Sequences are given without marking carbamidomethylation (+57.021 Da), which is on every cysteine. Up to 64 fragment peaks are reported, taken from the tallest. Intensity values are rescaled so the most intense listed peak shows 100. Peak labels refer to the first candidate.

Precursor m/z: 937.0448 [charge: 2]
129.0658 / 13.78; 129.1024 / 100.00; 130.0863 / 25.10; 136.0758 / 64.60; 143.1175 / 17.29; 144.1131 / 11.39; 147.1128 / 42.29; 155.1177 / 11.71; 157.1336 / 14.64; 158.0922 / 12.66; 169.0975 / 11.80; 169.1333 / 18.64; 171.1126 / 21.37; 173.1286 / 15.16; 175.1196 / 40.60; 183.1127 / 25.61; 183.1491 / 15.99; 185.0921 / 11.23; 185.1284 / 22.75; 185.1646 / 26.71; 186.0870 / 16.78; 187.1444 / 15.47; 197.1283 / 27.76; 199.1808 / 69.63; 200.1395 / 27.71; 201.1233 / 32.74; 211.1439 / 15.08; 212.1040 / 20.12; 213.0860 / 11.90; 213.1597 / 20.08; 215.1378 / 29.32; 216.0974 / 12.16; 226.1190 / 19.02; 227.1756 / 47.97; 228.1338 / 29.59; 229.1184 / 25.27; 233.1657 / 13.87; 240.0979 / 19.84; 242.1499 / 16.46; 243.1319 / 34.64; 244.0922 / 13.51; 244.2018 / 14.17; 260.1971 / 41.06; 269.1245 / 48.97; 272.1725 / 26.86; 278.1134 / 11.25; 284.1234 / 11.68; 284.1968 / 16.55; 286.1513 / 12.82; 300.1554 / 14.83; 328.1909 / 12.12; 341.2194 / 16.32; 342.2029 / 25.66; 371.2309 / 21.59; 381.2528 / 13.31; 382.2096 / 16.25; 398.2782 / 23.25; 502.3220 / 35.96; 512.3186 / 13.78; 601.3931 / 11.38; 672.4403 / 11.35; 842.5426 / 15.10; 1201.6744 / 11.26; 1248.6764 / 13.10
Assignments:
147.11 → y1
260.20 → y2
502.32 → y4
601.39 → y5
672.44 → y6
842.54 → y8
1248.68 → y11
227.18 → b2
398.28 → b3
512.32 → b4
1201.67 → b10
129.10 → y1-H2O
130.09 → y1-NH3
371.23 → y3-H2O
381.25 → b3-NH3
199.18 → a2
242.15 → internal-GLA
284.20 → internal-LAV
341.22 → internal-GLAV
342.20 → internal-VLE
136.08 → imm(Y)
Candidate sequences:
* LLK[+43.0058]NIENYGLAVLEIK [0.90]
PTMs: carbamylation on K3
Theoretical neutral mass: 1872.0720 Da
Error: +1.6 ppm
Share of listed intensity explained: 43%
Backbone bonds with an ion: 10 of 15
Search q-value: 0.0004

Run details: The digesting enzyme was trypsin. Tandem mass spectra were obtained by HCD.